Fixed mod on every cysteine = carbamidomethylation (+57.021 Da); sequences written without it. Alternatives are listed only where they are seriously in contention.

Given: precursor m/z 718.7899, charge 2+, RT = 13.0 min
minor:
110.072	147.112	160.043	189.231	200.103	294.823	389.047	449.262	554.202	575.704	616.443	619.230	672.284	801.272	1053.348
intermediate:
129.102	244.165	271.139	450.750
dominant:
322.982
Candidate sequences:
* AQALDHSCSCCK (99%)
Mods: only the fixed ones | Mass error: +0.7 ppm | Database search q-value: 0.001
Peak identities:
mz,ion
110.072,imm(H)
129.102,y1-H2O+
147.112,y1+
200.103,b2+
271.139,b3+
554.202,y4+
619.230,y10++
801.272,y6+
1053.348,y8+

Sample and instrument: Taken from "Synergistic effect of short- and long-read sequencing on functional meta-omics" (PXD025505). The sample: organism: human gut metagenome; material: feces; clinical group: healthy; extract: protein fraction from sequential DNA/RNA/protein extraction, in-gel tryptic digest. Protease for the digest: trypsin. Instrument | Q Exactive HF.